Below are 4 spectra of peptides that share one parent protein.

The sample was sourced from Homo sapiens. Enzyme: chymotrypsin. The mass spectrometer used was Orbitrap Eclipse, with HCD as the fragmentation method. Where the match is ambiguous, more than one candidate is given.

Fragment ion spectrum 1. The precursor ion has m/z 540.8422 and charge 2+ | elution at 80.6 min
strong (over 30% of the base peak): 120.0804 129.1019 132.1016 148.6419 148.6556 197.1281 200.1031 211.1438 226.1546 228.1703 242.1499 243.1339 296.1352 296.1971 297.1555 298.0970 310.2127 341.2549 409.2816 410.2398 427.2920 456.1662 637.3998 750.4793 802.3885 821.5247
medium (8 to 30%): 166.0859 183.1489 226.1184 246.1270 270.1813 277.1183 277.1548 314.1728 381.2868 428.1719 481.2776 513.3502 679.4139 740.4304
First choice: VKIPQAIAQL
Est. probability: 99%
Identified fragments:
* 132.1016 = y1
* 740.4304 = y7
* 228.1703 = b2
* 341.2549 = b3
* 637.3998 = b6
* 750.4793 = b7
* 821.5247 = b8
* 242.1499 = y2-H2O
* 243.1339 = y2-NH3
* 314.1728 = y3-NH3
* 211.1438 = b2-NH3
* 297.1555 = internal-PQA
* 410.2398 = internal-IPQA
* 481.2776 = internal-PQAIA

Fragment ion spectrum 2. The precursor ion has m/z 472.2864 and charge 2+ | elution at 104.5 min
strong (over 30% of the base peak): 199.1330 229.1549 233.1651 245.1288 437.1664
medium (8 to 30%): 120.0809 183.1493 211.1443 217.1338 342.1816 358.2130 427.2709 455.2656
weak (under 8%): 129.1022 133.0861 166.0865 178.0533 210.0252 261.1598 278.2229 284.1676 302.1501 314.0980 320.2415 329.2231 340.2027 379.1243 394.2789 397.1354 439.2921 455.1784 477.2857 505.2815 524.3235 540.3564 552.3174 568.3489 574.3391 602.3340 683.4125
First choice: FLPFPLPL
Est. probability: 99%
Identified fragments:
* 229.1549 = y2
* 439.2921 = y4
* 683.4125 = y6
* 261.1598 = b2
* 358.2130 = b3
* 505.2815 = b4
* 602.3340 = b5
* 211.1443 = y2-H2O
* 340.2027 = b3-H2O
* 233.1651 = a2
* 477.2857 = a4
* 574.3391 = a5
* 217.1338 = internal-PF-CO
* 245.1288 = internal-PF
* 342.1816 = internal-PFP
* 455.2656 = internal-LPFP
* 552.3174 = internal-PFPLP
* 120.0809 = imm F

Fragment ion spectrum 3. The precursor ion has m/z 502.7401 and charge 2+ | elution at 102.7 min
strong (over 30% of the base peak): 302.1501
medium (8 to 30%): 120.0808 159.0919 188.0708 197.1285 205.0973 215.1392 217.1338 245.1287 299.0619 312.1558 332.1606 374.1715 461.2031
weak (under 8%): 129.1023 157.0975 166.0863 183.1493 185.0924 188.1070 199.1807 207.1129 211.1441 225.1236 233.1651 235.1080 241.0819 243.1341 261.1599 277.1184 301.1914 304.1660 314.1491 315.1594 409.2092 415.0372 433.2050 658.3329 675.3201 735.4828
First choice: EISPFEPW
Est. probability: 99%
Identified fragments:
* 205.0973 = y1
* 302.1501 = y2
* 675.3201 = y5
* 243.1341 = b2
* 225.1236 = b2-H2O
* 312.1558 = b3-H2O
* 409.2092 = b4-H2O
* 215.1392 = a2
* 157.0975 = internal-SP-CO
* 185.0924 = internal-SP
* 217.1338 = internal-PF-CO
* 245.1287 = internal-PF
* 277.1184 = internal-FE
* 314.1491 = internal-SPF-H2O
* 332.1606 = internal-SPF
* 374.1715 = internal-PFE
* 461.2031 = internal-SPFE
* 120.0808 = imm F
* 159.0919 = imm W

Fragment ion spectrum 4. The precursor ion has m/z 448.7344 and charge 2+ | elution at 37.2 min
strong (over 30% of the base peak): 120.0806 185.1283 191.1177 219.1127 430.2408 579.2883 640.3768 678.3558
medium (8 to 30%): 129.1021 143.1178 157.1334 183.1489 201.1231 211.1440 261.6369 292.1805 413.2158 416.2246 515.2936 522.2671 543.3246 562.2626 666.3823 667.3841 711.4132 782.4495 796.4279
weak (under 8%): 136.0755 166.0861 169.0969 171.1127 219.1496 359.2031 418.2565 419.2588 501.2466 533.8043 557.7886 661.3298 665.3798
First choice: AFVGPSRY
Est. probability: 99%
Identified fragments:
* 522.2671 = y4
* 261.6369 = y4²⁺
* 579.2883 = y5
* 678.3558 = y6
* 413.2158 = y7²⁺
* 219.1127 = b2
* 562.2626 = y5-NH3
* 661.3298 = y6-NH3
* 191.1177 = a2
* 120.0806 = imm F
* 136.0755 = imm Y

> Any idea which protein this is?
NADH dehydrogenase [ubiquinone] 1 alpha subcomplex subunit 9, mitochondrial (NDUFA9, Q16795).

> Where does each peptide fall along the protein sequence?
VKIPQAIAQL (146-155), AFVGPSRY (264-271), FLPFPLPL (288-295), EISPFEPW (306-313).

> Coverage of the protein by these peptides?
34 of the 377 residues, or 9%.